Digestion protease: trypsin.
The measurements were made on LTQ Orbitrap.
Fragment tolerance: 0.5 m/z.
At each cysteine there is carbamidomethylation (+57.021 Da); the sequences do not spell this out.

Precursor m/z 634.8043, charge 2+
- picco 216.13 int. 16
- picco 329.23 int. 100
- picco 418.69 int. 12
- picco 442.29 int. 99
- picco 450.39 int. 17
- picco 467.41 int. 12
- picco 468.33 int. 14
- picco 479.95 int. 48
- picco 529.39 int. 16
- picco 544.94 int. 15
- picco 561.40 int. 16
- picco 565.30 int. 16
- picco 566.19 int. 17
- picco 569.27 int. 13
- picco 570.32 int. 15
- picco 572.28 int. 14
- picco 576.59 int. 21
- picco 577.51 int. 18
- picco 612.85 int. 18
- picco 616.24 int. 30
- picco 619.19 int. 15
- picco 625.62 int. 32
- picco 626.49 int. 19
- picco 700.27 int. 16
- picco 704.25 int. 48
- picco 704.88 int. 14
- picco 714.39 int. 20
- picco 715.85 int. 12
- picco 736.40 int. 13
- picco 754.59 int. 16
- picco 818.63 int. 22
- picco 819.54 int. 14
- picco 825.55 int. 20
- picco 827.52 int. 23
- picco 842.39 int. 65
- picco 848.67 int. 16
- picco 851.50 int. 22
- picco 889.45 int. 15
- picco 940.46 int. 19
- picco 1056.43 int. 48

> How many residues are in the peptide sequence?
It contains 11 residues.

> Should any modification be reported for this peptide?
Yes. The peptide carries the following: phosphorylation on S3.

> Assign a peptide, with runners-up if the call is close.
1. LVS[Phospho]ANFDLPGR 0.99

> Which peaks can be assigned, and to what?
329.23 → y3
442.29 → y4
479.95 → y9-98^2
565.30 → b5
625.62 → parent-18^2
704.25 → y6
827.52 → b7
842.39 → b8-98
889.45 → y8
940.46 → b8
1056.43 → y9